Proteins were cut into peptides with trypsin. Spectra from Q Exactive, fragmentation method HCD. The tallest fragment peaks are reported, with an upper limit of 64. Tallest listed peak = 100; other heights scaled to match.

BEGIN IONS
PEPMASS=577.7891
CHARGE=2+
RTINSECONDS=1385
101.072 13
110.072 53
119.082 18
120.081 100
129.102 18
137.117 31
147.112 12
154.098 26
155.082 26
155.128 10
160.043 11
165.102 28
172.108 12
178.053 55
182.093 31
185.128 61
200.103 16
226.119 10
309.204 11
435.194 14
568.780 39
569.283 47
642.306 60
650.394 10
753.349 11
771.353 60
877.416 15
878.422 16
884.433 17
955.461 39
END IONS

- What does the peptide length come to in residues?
  Its length is 10 residues.

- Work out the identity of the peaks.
  a1 101.072
a2 172.108
b2-H2O 182.093
y1 185.128
b2 200.103
precursor-H2O²⁺ 568.780
precursor-NH3²⁺ 569.283
b6 642.306
b7-H2O 753.349
b7 771.353
y7 884.433
y8 955.461

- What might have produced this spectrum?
  QAALEEEQAR[Label:13C(6)15N(4)] [almost certain, 99%]

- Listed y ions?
  y1, y7 and y8.